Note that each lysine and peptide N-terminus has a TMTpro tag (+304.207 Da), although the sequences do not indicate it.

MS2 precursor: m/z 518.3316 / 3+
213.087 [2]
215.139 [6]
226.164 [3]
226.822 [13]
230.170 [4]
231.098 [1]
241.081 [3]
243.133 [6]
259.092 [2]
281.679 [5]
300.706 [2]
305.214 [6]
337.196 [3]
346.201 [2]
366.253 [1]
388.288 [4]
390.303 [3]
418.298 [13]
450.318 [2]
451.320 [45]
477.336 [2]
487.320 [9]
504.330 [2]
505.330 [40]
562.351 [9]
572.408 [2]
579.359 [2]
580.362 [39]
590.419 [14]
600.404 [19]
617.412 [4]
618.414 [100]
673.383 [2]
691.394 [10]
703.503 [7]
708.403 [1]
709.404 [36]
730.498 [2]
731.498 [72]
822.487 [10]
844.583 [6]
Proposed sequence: LSLIIEEK (99%)
PTMs: only the fixed ones
Calculated mass: 1551.9733 Da
Precursor mass error: -0.2 ppm
Matched intensity: 91%
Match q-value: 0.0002
Source protein: DNA-directed RNA polymerase subunit beta (rpoB, Q6MJ09)
Taxon: Bdellovibrio bacteriovorus
Stretches of unproven order: none
Explained peaks: 215.139 is internal IE-CO | 226.164 is y(1)^2 | 231.098 is internal EE-CO | 241.081 is internal EE-H2O | 243.133 is internal IE | 259.092 is internal EE | 281.679 is y(2)-H2O^2 | 305.214 is tag ion | 346.201 is y(3)-H2O^2 | 390.303 is a(1) | 418.298 is b(1) | 451.320 is y(1) | 477.336 is a(2) | 487.320 is b(2)-H2O | 505.330 is b(2) | 562.351 is y(2)-H2O | 580.362 is y(2) | 590.419 is a(3) | 600.404 is b(3)-H2O | 618.414 is b(3) | 691.394 is y(3)-H2O | 703.503 is a(4) | 709.404 is y(3) | 731.498 is b(4) | 822.487 is y(4) | 844.583 is b(5)

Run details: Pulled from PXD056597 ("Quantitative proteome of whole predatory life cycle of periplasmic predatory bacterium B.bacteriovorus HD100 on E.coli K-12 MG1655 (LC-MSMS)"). This sample is of Bdellovibrio bacteriovorus HD100 origin. Sample conditions: strain: HD100 and K-12 MG1655; material: cell pellet; genotype: wild type; medium: Ca/HEPES buffer. Protein digestion was performed with trypsin. Spectra from Orbitrap Fusion Lumos.